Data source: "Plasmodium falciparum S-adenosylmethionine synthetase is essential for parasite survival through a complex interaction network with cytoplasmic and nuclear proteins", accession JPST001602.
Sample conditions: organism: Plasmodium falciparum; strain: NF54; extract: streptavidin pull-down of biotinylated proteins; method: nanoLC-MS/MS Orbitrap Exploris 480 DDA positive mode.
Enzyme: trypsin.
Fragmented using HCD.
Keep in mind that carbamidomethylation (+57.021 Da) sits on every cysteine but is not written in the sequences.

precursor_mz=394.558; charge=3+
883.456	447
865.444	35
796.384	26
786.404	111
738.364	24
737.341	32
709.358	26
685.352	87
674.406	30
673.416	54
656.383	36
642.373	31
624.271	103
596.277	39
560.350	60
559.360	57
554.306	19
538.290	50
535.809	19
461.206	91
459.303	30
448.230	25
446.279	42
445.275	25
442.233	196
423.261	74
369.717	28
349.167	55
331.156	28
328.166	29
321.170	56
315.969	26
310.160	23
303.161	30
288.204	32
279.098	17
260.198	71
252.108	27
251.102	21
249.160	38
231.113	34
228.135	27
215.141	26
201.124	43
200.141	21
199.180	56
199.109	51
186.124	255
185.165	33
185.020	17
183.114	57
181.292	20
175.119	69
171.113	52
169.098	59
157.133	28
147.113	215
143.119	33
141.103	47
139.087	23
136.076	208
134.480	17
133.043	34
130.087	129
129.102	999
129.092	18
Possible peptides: {"IGKPTFDYIK": 0.99}
Modified residues: none | Molecular formula: C57H88N12O15 | Intensity explained: 62% | Backbone bonds with an ion: 8 of 9 | Observed mass: 1180.652 Da
Fragment assignments: 147.113 is y1, 260.198 is y2, 423.261 is y3, 538.290 is y4, 685.352 is y5, 786.404 is y6, 883.456 is y7, 442.233 is y7^2+, 171.113 is b2, 249.160 is b5^2+, 129.102 is y1-H2O, 130.087 is y1-NH3, 865.444 is y7-H2O, 141.103 is b3-H2O^2+, 143.119 is a2, 461.206 is int PTFD, 624.271 is int PTFDY, 136.076 is imm. Y